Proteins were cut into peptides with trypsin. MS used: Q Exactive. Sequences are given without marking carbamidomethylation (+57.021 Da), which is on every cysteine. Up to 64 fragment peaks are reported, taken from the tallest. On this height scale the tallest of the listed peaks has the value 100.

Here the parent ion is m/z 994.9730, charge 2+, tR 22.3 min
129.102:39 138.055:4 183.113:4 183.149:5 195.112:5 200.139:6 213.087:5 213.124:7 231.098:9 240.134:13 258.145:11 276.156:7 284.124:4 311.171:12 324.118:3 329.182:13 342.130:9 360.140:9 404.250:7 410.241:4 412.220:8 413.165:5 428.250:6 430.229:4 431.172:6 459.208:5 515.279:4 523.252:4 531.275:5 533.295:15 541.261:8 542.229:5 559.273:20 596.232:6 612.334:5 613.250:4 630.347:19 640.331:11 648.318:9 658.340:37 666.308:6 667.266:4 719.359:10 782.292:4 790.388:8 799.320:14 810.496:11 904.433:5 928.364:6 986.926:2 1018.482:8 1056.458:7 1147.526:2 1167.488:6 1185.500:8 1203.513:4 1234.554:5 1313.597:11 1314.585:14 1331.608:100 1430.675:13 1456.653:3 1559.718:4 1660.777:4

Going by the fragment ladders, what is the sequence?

The precursor at m/z 994.9730, charge 2+, has a neutral mass of 1987.931 Da.

We read the y series from the C-terminus, starting from water plus a proton (19.018):
y2 276.156: +257.138 = perhaps E + K, or R + T (order unknown)
y3 404.250: +128.094 = K
y4 533.295: +129.045 = E
y5 648.318: +115.023 = D
y6 719.359: +71.041 = A
y7 790.388: +71.029 = A
y8 904.433: +114.045 = N
y9 1018.482: +114.049 = N
y10 1147.526: +129.044 = E
y11 1234.554: +87.028 = S
y12 1331.608: +97.054 = P
y13 1430.675: +99.067 = V
y14 1559.718: +129.043 = E
y15 1660.777: +101.059 = T
What is left from the last y ion to MH+: 328.16 = a gap, left open

b series, N-terminal end first, starting from the mass of a proton (1.007):
b2 200.139: +199.132 = perhaps A + K (order unknown)
b3 329.182: +129.043 = E
b4 430.229: +101.047 = T
b5 559.273: +129.044 = E
b6 658.340: +99.067 = V
b? 1456.653: +798.313 = a gap, left open

Sequence with mass gaps: [199.132]ETEVPSENNAADEK[257.138].

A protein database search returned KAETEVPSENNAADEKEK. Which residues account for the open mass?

KA accounts for the 199.132 gap (calc. 199.132).
EK accounts for the 257.138 gap (calc. 257.138).
Peptide mass: 1987.933 Da (calculated).

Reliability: confident
Ions assigned: y1-H2O = 129.10, b2-NH3 = 183.11, b2 = 200.14, int ET-H2O = 213.09, int ET = 231.10, y2-H2O = 258.15, y2 = 276.16, b3-H2O = 311.17, b3 = 329.18, int ETE-H2O = 342.13, int ETE = 360.14, y3 = 404.25, b4-H2O = 412.22, b4 = 430.23, int ETEV = 459.21, y4-H2O = 515.28, a5 = 531.28, y4 = 533.30, b5-H2O = 541.26, b5 = 559.27, a6 = 630.35, b6-H2O = 640.33, y5 = 648.32, b6 = 658.34, y12^2 = 666.31, y6 = 719.36, y7 = 790.39, y8 = 904.43, y9 = 1018.48, y10 = 1147.53, y11 = 1234.55, y12-H2O = 1313.60, y12-NH3 = 1314.59, y12 = 1331.61, y13 = 1430.68, b14 = 1456.65, y14 = 1559.72, y15 = 1660.78